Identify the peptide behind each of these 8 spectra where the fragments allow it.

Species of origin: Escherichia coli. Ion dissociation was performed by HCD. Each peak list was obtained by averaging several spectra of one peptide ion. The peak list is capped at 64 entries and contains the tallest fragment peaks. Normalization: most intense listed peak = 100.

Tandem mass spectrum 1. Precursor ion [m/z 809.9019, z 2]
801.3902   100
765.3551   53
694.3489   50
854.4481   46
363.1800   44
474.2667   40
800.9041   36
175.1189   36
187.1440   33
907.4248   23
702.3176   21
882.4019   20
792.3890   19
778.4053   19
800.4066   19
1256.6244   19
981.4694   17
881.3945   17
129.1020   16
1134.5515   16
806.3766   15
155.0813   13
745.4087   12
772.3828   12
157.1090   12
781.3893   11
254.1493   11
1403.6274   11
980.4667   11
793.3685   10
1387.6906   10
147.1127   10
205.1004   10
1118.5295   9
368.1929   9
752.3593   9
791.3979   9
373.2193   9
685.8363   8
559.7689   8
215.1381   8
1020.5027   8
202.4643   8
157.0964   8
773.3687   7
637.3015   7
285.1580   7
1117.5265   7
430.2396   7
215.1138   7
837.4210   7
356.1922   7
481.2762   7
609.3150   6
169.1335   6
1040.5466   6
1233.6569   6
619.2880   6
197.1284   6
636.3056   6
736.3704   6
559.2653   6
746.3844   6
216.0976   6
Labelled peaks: 215.1138 is y2-NH3+, 356.1922 is QNL internal, 363.1800 is y3+, 609.3150 is b5-NH3+, 765.3551 is y7+, 772.3828 is b13++, 800.9041 is prec-H2O++, 801.3902 is prec-NH3++, 837.4210 is b7-NH3+, 854.4481 is b7+, 1040.5466 is b9+, 1256.6244 is b11+
Best hit: RQNLNIDSVSEMRG (0.90)
Modifications: none | Chemical formula: C64H111N23O24S

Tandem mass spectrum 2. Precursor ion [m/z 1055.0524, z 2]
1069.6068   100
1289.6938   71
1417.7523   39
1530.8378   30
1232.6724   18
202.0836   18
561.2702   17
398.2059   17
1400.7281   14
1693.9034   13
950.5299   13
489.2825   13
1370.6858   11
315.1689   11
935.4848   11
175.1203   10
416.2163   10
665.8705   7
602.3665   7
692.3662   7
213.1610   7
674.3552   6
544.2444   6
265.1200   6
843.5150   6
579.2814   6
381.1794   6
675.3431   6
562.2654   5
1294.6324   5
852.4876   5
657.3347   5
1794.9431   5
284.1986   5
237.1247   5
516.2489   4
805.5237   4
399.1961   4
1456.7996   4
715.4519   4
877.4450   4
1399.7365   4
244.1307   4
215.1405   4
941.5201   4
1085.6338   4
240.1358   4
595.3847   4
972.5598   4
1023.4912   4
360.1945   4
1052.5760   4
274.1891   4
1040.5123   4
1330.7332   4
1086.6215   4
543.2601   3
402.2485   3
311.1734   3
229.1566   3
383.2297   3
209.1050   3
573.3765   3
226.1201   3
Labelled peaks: 175.1203 is y1+, 202.0836 is b2+, 215.1405 is LT internal, 237.1247 is TY-CO internal, 265.1200 is TY internal, 274.1891 is y2+, 315.1689 is b3+, 398.2059 is b4-H2O+, 402.2485 is y3+, 416.2163 is b4+, 489.2825 is y4+, 561.2702 is b5-H2O+, 562.2654 is b5-H2O+ isotope, 579.2814 is b5+, 602.3665 is y5+, 674.3552 is b6-H2O+, 675.3431 is b6-NH3+, 692.3662 is b6+, 715.4519 is y6+, 843.5150 is y7+, 877.4450 is b8+, 972.5598 is y8+, 1023.4912 is b9-NH3+, 1040.5123 is b9+, 1052.5760 is y9-NH3+, 1069.6068 is y9+, 1232.6724 is y10+, 1289.6938 is y11+, 1399.7365 is y12-H2O+, 1400.7281 is y12-NH3+, 1417.7523 is y12+, 1530.8378 is y13+, 1693.9034 is y14+, 1794.9431 is y15+
Best hit: SNLTYLQGYPEQLLSQVR (0.99)
Modifications: none | Chemical formula: C94H149N25O30

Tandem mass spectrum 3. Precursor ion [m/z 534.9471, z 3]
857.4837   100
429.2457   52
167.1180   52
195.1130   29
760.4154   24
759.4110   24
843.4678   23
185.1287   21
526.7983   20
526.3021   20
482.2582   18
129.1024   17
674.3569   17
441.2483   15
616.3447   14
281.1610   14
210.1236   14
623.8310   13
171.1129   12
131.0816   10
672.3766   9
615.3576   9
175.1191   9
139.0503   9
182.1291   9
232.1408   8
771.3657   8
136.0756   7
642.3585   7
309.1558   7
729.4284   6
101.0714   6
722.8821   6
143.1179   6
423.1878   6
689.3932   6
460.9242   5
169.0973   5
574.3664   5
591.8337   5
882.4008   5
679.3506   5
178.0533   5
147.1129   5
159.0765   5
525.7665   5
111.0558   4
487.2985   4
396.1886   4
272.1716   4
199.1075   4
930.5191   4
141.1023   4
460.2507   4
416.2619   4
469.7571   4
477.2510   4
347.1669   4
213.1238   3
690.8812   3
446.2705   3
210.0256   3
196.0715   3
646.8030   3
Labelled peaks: 101.0714 is imm Q, 131.0816 is a2+, 159.0765 is b2+, 175.1191 is y1+, 272.1716 is y2+, 396.1886 is b5-H2O+, 441.2483 is SKQP internal, 482.2582 is y13+++, 591.8337 is y11-CH4SO++, 615.3576 is y5+, 623.8310 is y11++, 642.3585 is y12-CH4SO++, 674.3569 is y12++, 690.8812 is y13-CH4SO++, 722.8821 is y13++
Best hit: SAPTGSINM[Oxidation]ISKQPR (0.90)
Modifications: oxidation on M9 | Chemical formula: C66H115N21O23S

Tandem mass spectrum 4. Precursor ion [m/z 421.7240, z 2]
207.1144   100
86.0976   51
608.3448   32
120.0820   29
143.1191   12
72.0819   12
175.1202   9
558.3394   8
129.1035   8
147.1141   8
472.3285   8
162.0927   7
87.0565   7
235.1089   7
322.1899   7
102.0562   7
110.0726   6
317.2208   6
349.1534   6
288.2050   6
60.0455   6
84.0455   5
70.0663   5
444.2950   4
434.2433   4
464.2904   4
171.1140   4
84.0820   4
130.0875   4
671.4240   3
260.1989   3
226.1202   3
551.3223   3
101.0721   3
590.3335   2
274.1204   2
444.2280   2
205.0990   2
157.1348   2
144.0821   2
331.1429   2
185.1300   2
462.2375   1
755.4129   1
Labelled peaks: 60.0455 is a1+, 84.0820 is imm K-NH3, 86.0976 is imm L/I, 120.0820 is imm F, 129.1035 is y1-H2O+, 130.0875 is y1-NH3+, 143.1191 is GL-CO internal, 147.1141 is y1+, 171.1140 is GL internal, 205.0990 is FG internal, 207.1144 is a2+, 235.1089 is b2+, 260.1989 is y2+, 274.1204 is b3-H2O+, 317.2208 is y3+, 349.1534 is GSFG internal, 464.2904 is y4+, 551.3223 is y5+, 590.3335 is y6-H2O+, 608.3448 is y6+, 755.4129 is y7+
Best hit: SFGSFGLK (0.99)
Modifications: none | Chemical formula: C40H59N9O11

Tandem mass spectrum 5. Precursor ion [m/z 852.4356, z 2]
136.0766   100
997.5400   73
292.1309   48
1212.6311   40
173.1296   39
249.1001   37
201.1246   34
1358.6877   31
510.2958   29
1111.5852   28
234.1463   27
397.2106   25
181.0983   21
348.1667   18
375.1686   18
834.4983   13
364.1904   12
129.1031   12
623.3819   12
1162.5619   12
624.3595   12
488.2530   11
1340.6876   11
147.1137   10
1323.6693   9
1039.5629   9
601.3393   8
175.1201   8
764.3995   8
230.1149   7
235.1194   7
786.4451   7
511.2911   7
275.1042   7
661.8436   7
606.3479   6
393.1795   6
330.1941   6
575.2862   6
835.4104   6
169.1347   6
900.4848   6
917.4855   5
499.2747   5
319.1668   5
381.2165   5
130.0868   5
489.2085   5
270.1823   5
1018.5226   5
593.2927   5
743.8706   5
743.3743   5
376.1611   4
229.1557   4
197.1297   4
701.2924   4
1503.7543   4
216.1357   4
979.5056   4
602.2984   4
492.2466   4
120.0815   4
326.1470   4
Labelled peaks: 129.1031 is y1-H2O+, 130.0868 is y1-NH3+, 136.0766 is imm Y, 147.1137 is y1+, 173.1296 is a2+, 201.1246 is b2+, 216.1357 is y2-H2O+, 230.1149 is QT internal, 234.1463 is y2+, 292.1309 is YQ internal, 326.1470 is NPN internal, 364.1904 is b3+, 375.1686 is PNY internal, 393.1795 is YQT internal, 397.2106 is y3+, 488.2530 is PNYI internal, 489.2085 is NPNY internal, 492.2466 is b4+, 499.2747 is y8++, 510.2958 is y4+, 511.2911 is y4+ isotope, 575.2862 is b5-H2O+, 593.2927 is b5+, 601.3393 is PNYIL internal, 606.3479 is y5-NH3+, 623.3819 is y5+, 661.8436 is y11-H2O++, 743.3743 is y12-H2O++, 743.8706 is y12-NH3++, 764.3995 is PNYILY internal, 786.4451 is y6+, 900.4848 is y7+, 997.5400 is y8+, 1111.5852 is y9+, 1212.6311 is y10+, 1323.6693 is y11-NH3+, 1340.6876 is y11+, 1503.7543 is y12+
Best hit: SLYQTNPNYILYSK (0.99)
Modifications: none | Chemical formula: C79H118N18O24

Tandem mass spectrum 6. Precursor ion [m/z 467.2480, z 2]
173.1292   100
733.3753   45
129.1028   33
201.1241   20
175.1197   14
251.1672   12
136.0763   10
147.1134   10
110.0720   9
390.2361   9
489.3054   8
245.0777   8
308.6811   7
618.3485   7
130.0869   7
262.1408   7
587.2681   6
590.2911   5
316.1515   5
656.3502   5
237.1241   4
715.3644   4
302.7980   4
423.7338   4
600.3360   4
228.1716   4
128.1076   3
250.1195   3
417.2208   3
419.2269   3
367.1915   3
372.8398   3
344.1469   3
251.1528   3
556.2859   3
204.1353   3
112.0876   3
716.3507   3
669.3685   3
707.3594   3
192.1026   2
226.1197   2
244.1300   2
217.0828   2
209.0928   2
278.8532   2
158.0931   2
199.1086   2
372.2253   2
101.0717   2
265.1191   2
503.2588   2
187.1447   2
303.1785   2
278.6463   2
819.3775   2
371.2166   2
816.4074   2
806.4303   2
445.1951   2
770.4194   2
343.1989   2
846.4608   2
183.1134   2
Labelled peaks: 129.1028 is y1-H2O+, 130.0869 is y1-NH3+, 147.1134 is y1+, 173.1292 is a2+, 183.1134 is b2-H2O+, 201.1241 is b2+, 217.0828 is DE-CO internal, 228.1716 is VK internal, 244.1300 is y2-H2O+, 245.0777 is DE internal, 262.1408 is y2+, 316.1515 is b3+, 343.1989 is VKD internal, 344.1469 is DEV internal, 367.1915 is y6++, 372.2253 is y3-H2O+, 390.2361 is y3+, 423.7338 is y7++, 445.1951 is b4+, 489.3054 is y4+, 600.3360 is y5-H2O+, 618.3485 is y5+, 715.3644 is y6-H2O+, 716.3507 is y6-NH3+, 733.3753 is y6+, 846.4608 is y7+
Best hit: SLDEVKDK (0.99)
Modifications: none | Chemical formula: C39H68N10O16

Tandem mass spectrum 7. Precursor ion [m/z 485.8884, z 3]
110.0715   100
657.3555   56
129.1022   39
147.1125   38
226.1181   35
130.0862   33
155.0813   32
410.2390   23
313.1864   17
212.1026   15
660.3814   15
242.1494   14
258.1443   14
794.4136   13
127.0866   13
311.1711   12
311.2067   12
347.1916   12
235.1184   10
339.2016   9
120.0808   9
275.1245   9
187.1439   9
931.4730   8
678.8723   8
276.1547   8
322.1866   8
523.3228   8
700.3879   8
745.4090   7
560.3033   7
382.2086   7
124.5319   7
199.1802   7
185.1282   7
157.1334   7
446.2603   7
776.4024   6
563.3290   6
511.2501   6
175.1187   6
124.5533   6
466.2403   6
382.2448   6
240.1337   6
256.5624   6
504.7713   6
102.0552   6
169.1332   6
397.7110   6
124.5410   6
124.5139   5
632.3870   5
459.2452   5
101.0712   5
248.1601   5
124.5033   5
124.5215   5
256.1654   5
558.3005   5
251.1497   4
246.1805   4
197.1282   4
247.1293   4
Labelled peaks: 102.0552 is imm E, 110.0715 is imm H, 120.0808 is imm F, 129.1022 is y1-H2O+, 130.0862 is y1-NH3+, 147.1125 is y1+, 246.1805 is y2+
Best hit: RMC[Carbamidomethyl]EHFGYEVK (0.60)

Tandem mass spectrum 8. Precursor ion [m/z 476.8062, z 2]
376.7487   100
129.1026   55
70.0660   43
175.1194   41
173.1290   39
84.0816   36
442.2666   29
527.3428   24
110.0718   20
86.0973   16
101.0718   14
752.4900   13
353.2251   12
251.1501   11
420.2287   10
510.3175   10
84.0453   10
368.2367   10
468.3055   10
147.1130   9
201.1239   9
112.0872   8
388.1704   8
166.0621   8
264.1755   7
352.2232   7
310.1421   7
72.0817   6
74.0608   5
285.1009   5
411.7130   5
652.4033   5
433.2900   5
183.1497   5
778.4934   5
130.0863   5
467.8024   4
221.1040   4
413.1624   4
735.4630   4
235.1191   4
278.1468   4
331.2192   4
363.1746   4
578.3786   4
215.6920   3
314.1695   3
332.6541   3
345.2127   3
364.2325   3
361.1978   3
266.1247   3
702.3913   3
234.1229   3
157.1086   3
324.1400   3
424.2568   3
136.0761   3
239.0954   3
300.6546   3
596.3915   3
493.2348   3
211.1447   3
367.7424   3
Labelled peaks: 70.0660 is imm P, 72.0817 is imm V, 84.0816 is imm K-NH3, 86.0973 is imm L/I, 112.0872 is imm R-NH3, 157.1086 is y1-H2O+, 173.1290 is a2+, 175.1194 is y1+, 183.1497 is LP-CO internal, 201.1239 is b2+, 211.1447 is LP internal, 264.1755 is y4++, 331.2192 is y2+, 353.2251 is PVR internal, 368.2367 is y6-NH3++, 376.7487 is y6++, 433.2900 is y7++, 467.8024 is prec-H2O++, 510.3175 is y4-NH3+, 527.3428 is y4+, 578.3786 is PKPVR internal, 735.4630 is y6-NH3+, 752.4900 is y6+, 778.4934 is b7+
Best hit: SLPKPVRR (0.98)
Modifications: none | Chemical formula: C42H77N15O10